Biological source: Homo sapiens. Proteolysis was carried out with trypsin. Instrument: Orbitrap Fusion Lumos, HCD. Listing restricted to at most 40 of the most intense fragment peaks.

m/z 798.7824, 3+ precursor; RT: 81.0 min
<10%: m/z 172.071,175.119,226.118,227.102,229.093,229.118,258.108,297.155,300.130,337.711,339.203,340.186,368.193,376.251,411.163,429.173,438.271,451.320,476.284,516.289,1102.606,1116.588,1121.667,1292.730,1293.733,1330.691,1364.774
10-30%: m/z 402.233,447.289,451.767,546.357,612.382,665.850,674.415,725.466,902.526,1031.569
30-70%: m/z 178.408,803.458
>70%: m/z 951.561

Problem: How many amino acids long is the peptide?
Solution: The peptide is 20 residues long.

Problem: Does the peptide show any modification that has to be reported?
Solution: Yes. Present: a TMTpro tag on the N-terminus.

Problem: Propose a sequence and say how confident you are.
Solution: [+304.2071]-AAVQEVEAGNGIPELPQLVR
Conf.: 0.99

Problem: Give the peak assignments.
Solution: 172.071 int(GN) | 175.119 y(1) | 226.118 int(PQ) | 227.102 int(PE) | 229.093 int(GNG) | 229.118 int(EV) | 258.108 int(QE) | 300.130 int(AGNG) | 339.203 int(LPQ) | 340.186 int(IPE) | 376.251 b(1) | 438.271 int(PQLV) | 447.289 b(2) | 476.284 y(8)(2+) | 546.357 b(3) | 612.382 y(5) | 674.415 b(4) | 725.466 y(6) | 803.458 b(5) | 902.526 b(6) | 951.561 y(8) | 1031.569 b(7) | 1102.606 b(8) | 1121.667 y(10) | 1292.730 y(12) | 1330.691 b(11)

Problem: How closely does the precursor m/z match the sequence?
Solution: Against the calculated m/z of 798.7819, the error is +0.6 ppm.

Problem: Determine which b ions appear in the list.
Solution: b1, b2, b3, b4, b5, b6, b7, b8 and b11.

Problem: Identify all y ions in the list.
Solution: y1, y5, y6, y8, y10 and y12.